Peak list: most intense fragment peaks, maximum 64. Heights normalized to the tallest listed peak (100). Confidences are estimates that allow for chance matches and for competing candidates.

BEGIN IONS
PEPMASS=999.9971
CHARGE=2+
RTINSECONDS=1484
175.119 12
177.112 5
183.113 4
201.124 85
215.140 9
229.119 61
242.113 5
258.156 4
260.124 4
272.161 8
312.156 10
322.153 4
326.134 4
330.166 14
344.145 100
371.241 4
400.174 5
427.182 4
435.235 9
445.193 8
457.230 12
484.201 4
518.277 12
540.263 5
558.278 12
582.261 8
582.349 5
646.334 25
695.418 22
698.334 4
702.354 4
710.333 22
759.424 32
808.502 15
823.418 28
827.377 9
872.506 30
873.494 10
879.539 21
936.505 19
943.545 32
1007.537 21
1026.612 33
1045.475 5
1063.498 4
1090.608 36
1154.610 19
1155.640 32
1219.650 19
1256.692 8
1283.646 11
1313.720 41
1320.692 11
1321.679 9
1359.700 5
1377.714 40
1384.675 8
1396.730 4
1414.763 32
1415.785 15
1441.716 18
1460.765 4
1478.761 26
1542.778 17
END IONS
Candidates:
1. DLDLTGTEFALLQM(+15.99)LM(+15.99)R: 0.99
Mods: oxidation on M14 and oxidation on M16
Formula: C86H143N21O29S2
Calculated monoisotopic mass: 1997.9802 Da
Order not shown by the fragments: D1-L2, G6-T7, Q13-M14
Assignments: 175.119 y1 | 322.153 y2 | 435.235 y3 | 710.333 y5 | 823.418 y6 | 936.505 y7 | 1007.537 y8 | 1154.610 y9 | 1283.646 y10 | 1441.716 y12 | 1542.778 y13 | 229.119 b2 | 344.145 b3 | 457.230 b4 | 558.278 b5 | 1063.498 b10 | 258.156 y2-CH4SO | 371.241 y3-CH4SO | 518.277 y4-CH4SO | 646.334 y5-CH4SO | 759.424 y6-CH4SO | 872.506 y7-CH4SO | 943.545 y8-CH4SO | 1090.608 y9-CH4SO | 1219.650 y10-CH4SO | 1320.692 y11-CH4SO | 1377.714 y12-CH4SO | 1478.761 y13-CH4SO | 326.134 b3-H2O | 540.263 b5-H2O | 698.334 b7-H2O | 827.377 b8-H2O | 1045.475 b10-H2O | 201.124 a2 | 215.140 internal-LT | 242.113 internal-TGT-H2O | 260.124 internal-TGT | 272.161 internal-LTG | 312.156 internal-DLT-H2O | 330.166 internal-DLT

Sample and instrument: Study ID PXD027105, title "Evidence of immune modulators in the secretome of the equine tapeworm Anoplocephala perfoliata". Digestion enzyme: trypsin. MS instrument: Q Exactive HF.